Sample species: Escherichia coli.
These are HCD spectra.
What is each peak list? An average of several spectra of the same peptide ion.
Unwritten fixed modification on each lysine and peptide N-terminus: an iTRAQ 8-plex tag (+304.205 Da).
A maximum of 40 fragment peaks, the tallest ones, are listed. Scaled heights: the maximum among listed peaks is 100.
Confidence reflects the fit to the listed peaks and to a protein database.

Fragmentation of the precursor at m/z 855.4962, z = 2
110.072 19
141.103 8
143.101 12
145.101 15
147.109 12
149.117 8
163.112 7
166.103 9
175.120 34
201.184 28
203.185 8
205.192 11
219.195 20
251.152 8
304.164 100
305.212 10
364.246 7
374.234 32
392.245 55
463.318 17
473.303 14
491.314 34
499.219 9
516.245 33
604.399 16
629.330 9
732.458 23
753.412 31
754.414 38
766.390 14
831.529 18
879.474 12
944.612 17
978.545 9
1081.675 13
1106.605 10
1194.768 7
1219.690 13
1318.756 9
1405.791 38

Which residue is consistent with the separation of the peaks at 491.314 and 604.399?
Delta = 113.085; match: leucine or isoleucine (L/I) (residue mass 113.084).

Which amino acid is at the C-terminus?
Arginine (R).

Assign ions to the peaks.
immonium H (110.072); y1+ (175.120); internal-LH (251.152); y2+ (304.164); cleaved tag (305.212); b1+ (392.245); a2+ (463.318); b2-H2O+ (473.303); b2+ (491.314); y4-NH3+ (499.219); y4+ (516.245); b3+ (604.399); y5+ (629.330); b4+ (732.458); y6+ (766.390); b5+ (831.529); y7+ (879.474); b6+ (944.612); y8+ (978.545); b7+ (1081.675); y9+ (1106.605); b8+ (1194.768); y10+ (1219.690); y11+ (1318.756)

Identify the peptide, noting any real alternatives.
SVLQVLHIPDER [confident]

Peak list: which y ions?
y1, y2, y4, y5, y6, y7, y8, y9, y10 and y11.